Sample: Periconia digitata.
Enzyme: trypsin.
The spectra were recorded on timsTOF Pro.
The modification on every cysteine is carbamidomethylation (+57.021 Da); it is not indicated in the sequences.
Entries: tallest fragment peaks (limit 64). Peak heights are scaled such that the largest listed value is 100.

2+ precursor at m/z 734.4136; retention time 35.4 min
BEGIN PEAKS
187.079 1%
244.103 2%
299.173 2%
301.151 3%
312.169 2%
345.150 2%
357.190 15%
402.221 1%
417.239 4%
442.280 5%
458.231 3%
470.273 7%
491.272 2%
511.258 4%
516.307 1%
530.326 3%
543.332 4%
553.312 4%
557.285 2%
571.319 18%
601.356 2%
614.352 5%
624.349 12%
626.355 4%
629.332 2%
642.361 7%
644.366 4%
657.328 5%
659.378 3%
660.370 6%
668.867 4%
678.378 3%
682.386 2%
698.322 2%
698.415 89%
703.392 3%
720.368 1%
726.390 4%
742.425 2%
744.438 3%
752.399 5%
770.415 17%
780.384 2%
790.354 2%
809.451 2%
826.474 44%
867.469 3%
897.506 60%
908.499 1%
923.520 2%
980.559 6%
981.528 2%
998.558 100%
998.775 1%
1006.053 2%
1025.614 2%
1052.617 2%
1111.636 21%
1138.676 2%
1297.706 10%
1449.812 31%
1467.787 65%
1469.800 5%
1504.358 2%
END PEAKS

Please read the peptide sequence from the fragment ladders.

Charge 2+ and m/z 734.4136 put the neutral mass of the precursor at 1466.813 Da.

y series, reading in from the C-terminus, initial value water plus a proton (19.018):
y ion 417.239: +398.221 = an unread stretch
y ion 530.326: +113.087 = L/I
y ion 601.356: +71.030 = A
y ion 698.415: +97.059 = P
y ion 826.474: +128.059 = Q
y ion 897.506: +71.032 = A
y ion 998.558: +101.052 = T
y ion 1111.636: +113.078 = L/I
y ion 1297.706: +186.070 = W
Subtracting the last y ion from MH+: 170.11 = a gap (could be A + V, or G + L/I, in either order)

The b ladder begins at 1.007 (a proton) and is read from the N-terminus:
b ion 357.190: +356.183 = an unread stretch
b ion 470.273: +113.083 = L/I
b ion 571.319: +101.046 = T
b ion 642.361: +71.042 = A
b ion 770.415: +128.054 = Q
b ion 867.469: +97.054 = P

Result: (170.11 Da)WLTAQPAL(398.221 Da), incomplete where a mass is shown. Read L as L or I.

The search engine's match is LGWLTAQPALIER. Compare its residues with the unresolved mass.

170.11 Da is LG, whose residues add up to 170.106.
398.221 Da is IER, whose residues add up to 398.228.
Peptide mass: 1466.825 Da (calculated).

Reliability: 99%
Annotated peaks: [(417.239, "y3"), (530.326, "y4"), (601.356, "y5"), (698.415, "y6"), (826.474, "y7"), (897.506, "y8"), (998.558, "y9"), (1111.636, "y10"), (1297.706, "y11"), (357.190, "b3"), (470.273, "b4"), (571.319, "b5"), (642.361, "b6"), (770.415, "b7"), (867.469, "b8"), (809.451, "y7-NH3"), (981.528, "y9-NH3"), (491.272, "y9-NH3++"), (668.867, "y12-H2O++"), (553.312, "b5-H2O"), (624.349, "b6-H2O"), (752.399, "b7-H2O"), (442.280, "a4"), (742.425, "a7"), (301.151, "TAQ internal")]